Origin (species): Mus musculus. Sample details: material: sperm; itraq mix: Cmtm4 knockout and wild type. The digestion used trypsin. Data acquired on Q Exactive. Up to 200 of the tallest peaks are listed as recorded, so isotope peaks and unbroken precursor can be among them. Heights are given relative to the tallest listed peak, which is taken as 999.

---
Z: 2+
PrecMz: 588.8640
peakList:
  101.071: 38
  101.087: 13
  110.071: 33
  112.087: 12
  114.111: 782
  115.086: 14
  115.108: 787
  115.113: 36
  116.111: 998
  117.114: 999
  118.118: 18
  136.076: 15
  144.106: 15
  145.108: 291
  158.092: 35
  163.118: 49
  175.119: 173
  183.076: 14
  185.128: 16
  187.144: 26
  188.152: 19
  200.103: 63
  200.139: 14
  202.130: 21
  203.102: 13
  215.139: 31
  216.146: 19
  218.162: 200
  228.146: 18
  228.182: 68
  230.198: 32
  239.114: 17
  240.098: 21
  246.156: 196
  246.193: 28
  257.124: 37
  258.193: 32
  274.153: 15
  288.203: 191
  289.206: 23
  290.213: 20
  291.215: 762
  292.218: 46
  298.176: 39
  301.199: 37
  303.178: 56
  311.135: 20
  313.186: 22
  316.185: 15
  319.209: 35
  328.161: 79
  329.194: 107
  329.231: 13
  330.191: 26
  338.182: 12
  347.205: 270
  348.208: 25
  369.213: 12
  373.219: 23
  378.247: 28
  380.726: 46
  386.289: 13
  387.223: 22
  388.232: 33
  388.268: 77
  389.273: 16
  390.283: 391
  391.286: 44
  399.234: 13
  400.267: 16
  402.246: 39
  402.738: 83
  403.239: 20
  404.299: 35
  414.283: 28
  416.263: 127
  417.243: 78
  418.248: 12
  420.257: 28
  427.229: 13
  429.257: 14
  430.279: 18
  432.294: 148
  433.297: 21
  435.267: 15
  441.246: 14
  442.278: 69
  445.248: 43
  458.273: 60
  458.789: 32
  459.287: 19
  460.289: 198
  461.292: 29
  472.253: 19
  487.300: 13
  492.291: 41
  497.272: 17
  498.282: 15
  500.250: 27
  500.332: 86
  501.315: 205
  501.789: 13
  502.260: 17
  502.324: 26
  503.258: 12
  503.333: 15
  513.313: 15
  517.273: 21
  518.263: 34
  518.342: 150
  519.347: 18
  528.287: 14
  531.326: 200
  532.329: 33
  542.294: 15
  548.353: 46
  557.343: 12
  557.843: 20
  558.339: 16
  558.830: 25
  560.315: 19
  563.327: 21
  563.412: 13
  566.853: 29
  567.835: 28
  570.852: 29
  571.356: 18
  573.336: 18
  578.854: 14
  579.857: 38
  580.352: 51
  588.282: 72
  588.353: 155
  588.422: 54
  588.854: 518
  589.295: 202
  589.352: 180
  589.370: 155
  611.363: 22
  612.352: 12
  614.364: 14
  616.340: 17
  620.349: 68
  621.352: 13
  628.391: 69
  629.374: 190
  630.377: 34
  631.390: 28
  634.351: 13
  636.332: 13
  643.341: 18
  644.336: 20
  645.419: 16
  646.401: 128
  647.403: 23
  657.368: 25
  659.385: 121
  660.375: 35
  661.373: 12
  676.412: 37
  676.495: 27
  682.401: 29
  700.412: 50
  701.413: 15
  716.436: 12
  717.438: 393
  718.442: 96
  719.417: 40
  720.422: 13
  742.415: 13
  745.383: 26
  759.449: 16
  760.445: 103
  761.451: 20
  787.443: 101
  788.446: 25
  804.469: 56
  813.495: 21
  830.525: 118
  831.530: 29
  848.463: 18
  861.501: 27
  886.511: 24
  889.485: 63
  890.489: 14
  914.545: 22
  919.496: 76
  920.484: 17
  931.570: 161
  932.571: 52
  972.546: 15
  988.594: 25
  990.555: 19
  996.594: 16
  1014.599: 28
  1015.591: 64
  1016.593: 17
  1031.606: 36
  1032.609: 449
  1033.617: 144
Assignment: (+144.10)-TTIAQQVK(+144.10)
Reliability: 99%
Other contenders: none close
Modified residues: an iTRAQ 4-plex tag on the N-terminus and an iTRAQ 4-plex tag on K8
Calculated monoisotopic mass: 1175.7118 Da
Protein match: Vesicle-fusing ATPase (Nsf, P46460)
Residues: 692-699
Neutral mass: 1175.713 Da
Identified fragments: 291.215: y1 +K(+144.10) | 390.283: y2 +V | 518.342: y3 +Q | 646.401: y4 +Q | 717.438: y5 +A | 830.525: y6 +I | 931.570: y7 +T | 246.156: b1 +(+144.10)-T | 347.205: b2 +T | 460.289: b3 +I | 531.326: b4 +A | 659.385: b5 +Q | 787.443: b6 +Q | 886.511: b7 +V | 500.332: y3-H2O | 501.315: y3-NH3 | 628.391: y4-H2O | 629.374: y4-NH3 | 700.412: y5-NH3 | 813.495: y6-NH3 | 914.545: y7-NH3 | 329.194: b2-H2O | 442.278: b3-H2O | 513.313: b4-H2O | 218.162: a1 | 319.209: a2 | 432.294: a3 | 503.333: a4 | 631.390: a5 | 759.449: a6 | 579.857: precursor-H2O++ | 580.352: precursor-NH3++ | 185.128: int(IA) | 187.144: int(TI-CO) | 200.103: int(AQ) | 215.139: int(TI) | 257.124: int(QQ) | 313.186: int(IAQ) | 328.161: int(AQQ) | 427.229: int(AQQV) | 441.246: int(IAQQ) | 101.071: imm(Q) | 145.108: cleaved tag | 114.111: reporter ion | 115.108: reporter ion | 115.113: reporter ion | 116.111: reporter ion | 117.114: reporter ion | 118.118: reporter ion M+1 | 292.218: y1 M+1 | 348.208: b2 M+1 | 391.286: y2 M+1 | 433.297: a3 M+1 | 461.292: b3 M+1 | 519.347: y3 M+1 | 532.329: b4 M+1 | 630.377: y4-NH3 M+1 | 647.403: y4 M+1 | 701.413: y5-NH3 M+1 | 718.442: y5 M+1 | 788.446: b6 M+1 | 831.530: y6 M+1 | 932.571: y7 M+1